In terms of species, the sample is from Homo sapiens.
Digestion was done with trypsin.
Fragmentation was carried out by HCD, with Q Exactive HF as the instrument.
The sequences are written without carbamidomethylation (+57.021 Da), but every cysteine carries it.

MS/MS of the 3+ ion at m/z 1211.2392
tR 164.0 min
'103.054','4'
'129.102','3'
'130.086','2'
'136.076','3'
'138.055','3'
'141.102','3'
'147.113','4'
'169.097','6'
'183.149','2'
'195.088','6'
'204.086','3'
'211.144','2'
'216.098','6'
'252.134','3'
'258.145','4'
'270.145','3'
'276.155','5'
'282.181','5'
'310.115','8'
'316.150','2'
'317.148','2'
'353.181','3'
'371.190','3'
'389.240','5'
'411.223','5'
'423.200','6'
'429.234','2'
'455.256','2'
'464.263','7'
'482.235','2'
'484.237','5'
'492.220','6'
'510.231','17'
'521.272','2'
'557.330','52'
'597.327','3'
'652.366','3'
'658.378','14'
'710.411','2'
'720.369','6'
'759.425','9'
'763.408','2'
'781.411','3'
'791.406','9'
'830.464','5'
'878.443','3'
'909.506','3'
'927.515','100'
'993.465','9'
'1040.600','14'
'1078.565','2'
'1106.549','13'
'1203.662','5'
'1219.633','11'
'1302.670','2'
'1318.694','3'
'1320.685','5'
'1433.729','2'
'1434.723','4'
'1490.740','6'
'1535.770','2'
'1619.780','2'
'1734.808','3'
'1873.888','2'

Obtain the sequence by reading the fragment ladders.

Neutral mass 3630.696 Da (precursor m/z 1211.2392, 3+).

y ladder, starting at 19.018 for water plus a proton, read from the C-terminus:
y1 147.113: +128.095 = K
y2 276.155: +129.042 = E
y3 389.240: +113.085 = L/I
y5 557.330: +168.090 = a gap that may be A + P (this step gives no order)
y6 658.378: +101.048 = T
y7 759.425: +101.047 = T
y8 830.464: +71.039 = A
y9 927.515: +97.051 = P
y10 1040.600: +113.085 = L/I
y11 1203.662: +163.062 = Y
y12 1318.694: +115.032 = D
y13 1433.729: +115.035 = D
y14 1490.740: +57.011 = G
y15 1619.780: +129.040 = E
y16 1734.808: +115.028 = D
Last y ion to MH+: 1896.90 = a gap of unknown composition

b series (read from the N-terminus; start 1.007, a proton):
b2 195.088: +194.081 = a gap that may be G + H (this step gives no order)
b3 310.115: +115.027 = D
b4 423.200: +113.085 = L/I
b5 510.231: +87.031 = S
b7 720.369: +210.138 = a gap that may be L/I + P (this step gives no order)
b8 791.406: +71.037 = A
b9 878.443: +87.037 = S
b10 993.465: +115.022 = D
b11 1106.549: +113.084 = L/I
b12 1219.633: +113.084 = L/I
b13 1320.685: +101.052 = T
b14 1434.723: +114.038 = N
b15 1535.770: +101.047 = T

The complement of y 1734.808 lies 362.13 from b 1535.770: a gap of unknown composition

Sequence with mass gaps: <gap 194.081>DLS<gap 210.138>ASDLLTNT<gap 362.13>DEGDDYLPATT<gap 168.090>LEK. Leu and Ile weigh the same, so both are written L.

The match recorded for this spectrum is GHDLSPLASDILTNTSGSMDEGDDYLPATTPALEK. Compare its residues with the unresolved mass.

194.081: GH, 194.080 by calculation
210.138: PL, 210.137 by calculation
362.13: SGSM, 362.126 by calculation
168.090: PA, 168.090 by calculation
Calculated mass 3630.688 Da; observed 3630.696 Da.

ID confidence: secure
Assigned peaks: y1 = 147.113 | y2 = 276.155 | y3 = 389.240 | y5 = 557.330 | y6 = 658.378 | y7 = 759.425 | y8 = 830.464 | y9 = 927.515 | y9++ = 464.263 | y10 = 1040.600 | y11 = 1203.662 | y12 = 1318.694 | y13 = 1433.729 | y14 = 1490.740 | y15 = 1619.780 | y16 = 1734.808 | b2 = 195.088 | b3 = 310.115 | b4 = 423.200 | b5 = 510.231 | b7 = 720.369 | b8 = 791.406 | b9 = 878.443 | b10 = 993.465 | b11 = 1106.549 | b12 = 1219.633 | b13 = 1320.685 | b14 = 1434.723 | b15 = 1535.770 | y1-H2O = 129.102 | y1-NH3 = 130.086 | y2-H2O = 258.145 | y9-H2O = 909.506 | y9-H2O++ = 455.256 | b5-H2O = 492.220 | b13-H2O = 1302.670 | a5 = 482.235 | a8 = 763.408 | int(PA-CO) = 141.102 | int(PA) = 169.097 | int(PL-CO) = 183.149 | int(PL) = 211.144 | int(TN) = 216.098 | int(PAT-H2O) = 252.134 | int(PAT) = 270.145 | int(PLA) = 282.181 | int(DLS) = 316.150 | int(TNT) = 317.148 | int(PATT) = 371.190 | int(PALE) = 411.223 | int(SDIL) = 429.234 | int(PLASD) = 484.237 | int(PLASDI) = 597.327 | Imm-Y = 136.076